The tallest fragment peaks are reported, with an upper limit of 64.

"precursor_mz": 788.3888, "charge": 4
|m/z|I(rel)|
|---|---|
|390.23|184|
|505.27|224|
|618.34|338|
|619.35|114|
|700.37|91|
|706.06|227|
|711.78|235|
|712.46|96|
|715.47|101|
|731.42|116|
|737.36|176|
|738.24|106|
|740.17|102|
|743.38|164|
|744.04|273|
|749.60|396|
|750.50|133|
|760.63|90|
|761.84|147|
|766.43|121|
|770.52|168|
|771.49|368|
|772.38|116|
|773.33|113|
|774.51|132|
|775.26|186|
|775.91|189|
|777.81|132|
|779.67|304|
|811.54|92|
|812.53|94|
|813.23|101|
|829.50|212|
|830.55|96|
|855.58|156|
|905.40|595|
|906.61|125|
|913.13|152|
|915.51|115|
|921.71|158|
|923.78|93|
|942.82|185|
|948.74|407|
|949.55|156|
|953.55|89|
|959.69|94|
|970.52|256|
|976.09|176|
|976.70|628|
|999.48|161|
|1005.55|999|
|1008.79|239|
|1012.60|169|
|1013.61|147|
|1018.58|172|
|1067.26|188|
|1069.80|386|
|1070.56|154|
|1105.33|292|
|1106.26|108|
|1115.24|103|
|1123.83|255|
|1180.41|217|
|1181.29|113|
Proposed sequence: HSTIFENLANKADRDQYELLC[Propionamide]LDNTR
Confidence in the match: 90%
Other contenders: -
Modified residues: propionamide on C21 | Precursor mass error: +1.9 ppm | Bonds covered: 14 of 25 | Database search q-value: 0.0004 | Organism: Homo sapiens | Stretches of unproven order: S2-N7, R14-E18, N24-R26
Ions assigned: {"390.23": "y(3)", "505.27": "y(4)", "618.34": "y(5)", "905.40": "y(7)", "1018.58": "y(8)", "855.58": "y(13)++", "913.13": "y(14)++", "948.74": "y(15)++", "1012.60": "y(16)++", "1069.80": "y(17)++", "1105.33": "y(18)++", "1005.55": "y(25)+++", "829.50": "b(7)", "1067.26": "b(18)++", "1123.83": "b(19)++", "749.60": "b(19)+++", "1180.41": "b(20)++", "619.35": "y(5) 13C", "830.55": "b(7) 13C"}

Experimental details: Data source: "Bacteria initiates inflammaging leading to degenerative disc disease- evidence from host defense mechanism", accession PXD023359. Sample source (organism): Homo sapiens. Experimental condition: clinical group: herniated disc. Peptides were generated by digestion with trypsin. Setup: LTQ Orbitrap Velos, CID. Low-resolution MS/MS; allow 0.5 m/z on fragment masses.